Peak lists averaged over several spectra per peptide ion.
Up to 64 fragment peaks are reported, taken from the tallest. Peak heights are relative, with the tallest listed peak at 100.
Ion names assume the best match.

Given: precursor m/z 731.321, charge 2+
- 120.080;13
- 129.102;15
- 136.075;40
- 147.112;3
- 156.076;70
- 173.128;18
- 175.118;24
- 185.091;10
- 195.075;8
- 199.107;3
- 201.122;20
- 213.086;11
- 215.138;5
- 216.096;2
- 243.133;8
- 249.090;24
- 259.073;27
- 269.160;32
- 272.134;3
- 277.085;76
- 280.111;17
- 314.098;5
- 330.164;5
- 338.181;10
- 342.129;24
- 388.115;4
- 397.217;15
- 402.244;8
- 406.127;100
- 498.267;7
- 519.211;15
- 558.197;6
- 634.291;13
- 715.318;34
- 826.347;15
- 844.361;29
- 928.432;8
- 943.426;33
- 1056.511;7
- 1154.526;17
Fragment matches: 156.076 y1, 269.160 y2, 397.217 y4, 498.267 y5, 715.318 y7, 844.361 y8, 943.426 y9, 1056.511 y10, 277.085 b2, 406.127 b3, 519.211 b4, 826.347 y8-H2O, 213.086 b2-CH4SO, 259.073 b2-H2O, 342.129 b3-CH4SO, 388.115 b3-H2O, 249.090 a2, 215.138 internal EI-CO, 243.133 internal EI
Sequences that fit:
- M[+15.9949]EEIVEGC[+57.0215]TGALH: secure
PTMs: oxidation on M1 and carbamidomethylation on C8 | Molecular formula: C59H96N16O23S2 | Bond coverage: 9 of 12

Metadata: The sample derives from Homo sapiens. For these spectra the fragmentation method was HCD.